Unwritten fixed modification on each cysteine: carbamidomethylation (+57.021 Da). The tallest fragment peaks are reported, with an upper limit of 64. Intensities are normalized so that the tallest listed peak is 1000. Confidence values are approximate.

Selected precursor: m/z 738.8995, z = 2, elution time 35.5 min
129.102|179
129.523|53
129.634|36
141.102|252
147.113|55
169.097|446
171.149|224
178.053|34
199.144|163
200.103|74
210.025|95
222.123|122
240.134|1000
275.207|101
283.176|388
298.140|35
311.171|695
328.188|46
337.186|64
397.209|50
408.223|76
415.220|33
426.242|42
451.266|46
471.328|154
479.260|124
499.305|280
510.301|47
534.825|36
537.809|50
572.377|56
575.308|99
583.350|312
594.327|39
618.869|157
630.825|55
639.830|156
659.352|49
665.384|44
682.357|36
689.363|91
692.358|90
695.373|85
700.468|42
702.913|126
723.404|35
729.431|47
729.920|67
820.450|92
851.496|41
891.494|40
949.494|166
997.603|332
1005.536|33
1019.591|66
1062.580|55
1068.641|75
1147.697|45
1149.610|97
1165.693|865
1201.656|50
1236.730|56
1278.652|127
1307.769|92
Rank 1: VVESIEKSRESTL
Estimated confidence: 0.99
Modified residues: none | Chemical formula: C62H109N17O24 | Explained intensity: 18% | Backbone bonds with an ion: 7 of 12 | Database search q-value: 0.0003 | From protein: Rho GTPase-activating protein 35 (ARHGAP35, Q9NRY4) | Residues: 674-686 | Protein's organism: Homo sapiens | Measured neutral mass: 1475.784 Da
Explained peaks:
692.358: y6
820.450: y7
949.494: y8
1062.580: y9
1149.610: y10
575.308: y10^2
1278.652: y11
639.830: y11^2
689.363: y12^2
199.144: b2
328.188: b3
415.220: b4
630.825: y11-18^2
397.209: b4-18
171.149: a2

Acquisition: The analysed material came from Homo sapiens. Conditions of this sample: material: prefrontal cortex, sarkosyl-insoluble filament extract; clinical group: FTLD-TDP type C; extract: sarkosyl-insoluble, chymotrypsin digest; fraction: 1. The protease here was chymotrypsin. The spectra come from Q Exactive Plus, and fragmentation was by HCD.